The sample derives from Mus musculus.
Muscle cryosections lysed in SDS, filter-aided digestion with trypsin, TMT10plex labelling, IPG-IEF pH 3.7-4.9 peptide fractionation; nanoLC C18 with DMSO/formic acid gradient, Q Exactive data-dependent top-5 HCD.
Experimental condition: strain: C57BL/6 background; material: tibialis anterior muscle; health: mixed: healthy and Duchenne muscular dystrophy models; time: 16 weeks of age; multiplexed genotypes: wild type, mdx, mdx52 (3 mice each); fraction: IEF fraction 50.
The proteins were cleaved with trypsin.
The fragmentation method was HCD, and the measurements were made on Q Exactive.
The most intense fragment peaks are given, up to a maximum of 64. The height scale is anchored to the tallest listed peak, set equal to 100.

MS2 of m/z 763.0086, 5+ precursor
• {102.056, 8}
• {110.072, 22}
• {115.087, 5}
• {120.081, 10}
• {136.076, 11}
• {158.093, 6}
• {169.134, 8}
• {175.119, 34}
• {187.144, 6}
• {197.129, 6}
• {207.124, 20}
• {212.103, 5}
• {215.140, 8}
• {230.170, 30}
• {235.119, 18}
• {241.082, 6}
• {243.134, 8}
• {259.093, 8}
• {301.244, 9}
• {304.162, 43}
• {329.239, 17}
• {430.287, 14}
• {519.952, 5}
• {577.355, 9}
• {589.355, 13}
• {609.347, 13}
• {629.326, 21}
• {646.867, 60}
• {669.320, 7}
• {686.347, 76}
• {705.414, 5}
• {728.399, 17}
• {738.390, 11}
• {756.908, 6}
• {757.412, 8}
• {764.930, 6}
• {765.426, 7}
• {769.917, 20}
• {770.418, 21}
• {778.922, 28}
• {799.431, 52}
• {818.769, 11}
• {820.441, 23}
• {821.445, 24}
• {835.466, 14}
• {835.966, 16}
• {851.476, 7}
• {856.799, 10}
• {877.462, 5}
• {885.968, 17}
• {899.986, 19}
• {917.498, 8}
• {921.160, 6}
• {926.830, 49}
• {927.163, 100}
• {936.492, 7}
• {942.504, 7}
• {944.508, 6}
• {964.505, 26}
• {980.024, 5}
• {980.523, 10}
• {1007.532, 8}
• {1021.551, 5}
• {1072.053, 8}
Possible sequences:
1. (tmt)-VTFQDK(tmt)DYTIEEIEAGRLPNPHLGPVEER [very high, 99%]
Chemical formula: C164[13C]8H270N42[15N]2O53; Precursor error: +1.9 ppm; Intensity explained: 88%; Taxon: Mus musculus; Observed mass: 3810.007 Da; Residues whose order the peaks leave open: A15-G16, L18-N20, P25-E27
Fragment matches:
175.119  y1
304.162  y2
629.326  y5
686.347  y6
799.431  y7
936.492  y8
757.412  y13 2+
821.445  y15 2+
885.968  y16 2+
942.504  y17 2+
329.239  b1
430.287  b2
577.355  b3
705.414  b4
820.441  b5
589.355  b6 2+
646.867  b7 2+
728.399  b8 2+
778.922  b9 2+
835.466  b10 2+
899.986  b11 2+
964.505  b12 2+
818.769  b17 3+
926.830  b20 3+
158.093  y1-NH3
669.320  y6-NH3
877.462  y16-NH3 2+
769.917  b9-H2O 2+
301.244  a1
169.134  internal PV-CO
187.144  internal TI-CO
197.129  internal PV
207.124  internal PH-CO
212.103  internal PN
215.140  internal TI
235.119  internal PH
241.082  internal EE-H2O
243.134  internal IE
259.093  internal EE
102.056  imm E
110.072  imm H
120.081  imm F
136.076  imm Y
230.170  whole tag
770.418  b9-H2O 2+ 13C
835.966  b10 2+ 13C
927.163  b20 3+ 13C